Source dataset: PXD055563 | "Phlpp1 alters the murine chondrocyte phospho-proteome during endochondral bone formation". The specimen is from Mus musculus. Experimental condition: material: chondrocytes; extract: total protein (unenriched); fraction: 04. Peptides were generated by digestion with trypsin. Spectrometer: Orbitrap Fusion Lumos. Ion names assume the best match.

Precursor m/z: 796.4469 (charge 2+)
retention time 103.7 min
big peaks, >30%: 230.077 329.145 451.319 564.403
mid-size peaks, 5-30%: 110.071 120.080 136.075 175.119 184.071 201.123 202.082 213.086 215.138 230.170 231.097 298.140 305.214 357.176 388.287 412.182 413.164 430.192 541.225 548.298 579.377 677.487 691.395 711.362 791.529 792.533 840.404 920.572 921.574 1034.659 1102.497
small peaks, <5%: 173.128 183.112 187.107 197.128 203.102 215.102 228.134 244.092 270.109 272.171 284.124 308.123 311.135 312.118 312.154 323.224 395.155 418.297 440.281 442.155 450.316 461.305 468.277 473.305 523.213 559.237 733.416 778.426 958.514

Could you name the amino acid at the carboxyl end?
Lysine (K).

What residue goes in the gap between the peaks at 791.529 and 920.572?
Measured gap 129.043 versus residue mass 129.043: a match to glutamate (E).

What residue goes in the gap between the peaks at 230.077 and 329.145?
The gap amounts to 99.068; the matching residue is valine (V) at residue mass 99.068.

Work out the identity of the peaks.
451.32: y1 +K[TMTpro]; 564.40: y2 +I; 677.49: y3 +L; 791.53: y4 +N; 920.57: y5 +E; 230.08: b2 +ND; 329.15: b3 +V; 430.19: b4 +T; 559.24: b5 +E; 311.14: b3-H2O; 312.12: b3-NH3; 412.18: b4-H2O; 413.16: b4-NH3; 541.23: b5-H2O; 202.08: a2; 173.13: VT-CO internal; 183.11: VT-H2O internal; 187.11: DV-CO internal; 201.12: VT internal; 203.10: TE-CO internal; 213.09: TE-H2O internal; 215.10: DV internal; 228.13: NL internal; 231.10: TE internal; 244.09: EN internal; 357.18: LEN internal; 305.21: cleaved tag

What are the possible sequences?
1. NDVTELENLIK[TMTpro]	0.99

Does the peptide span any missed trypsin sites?
The peptide contains none.

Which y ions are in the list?
y1, y2, y3, y4 and y5.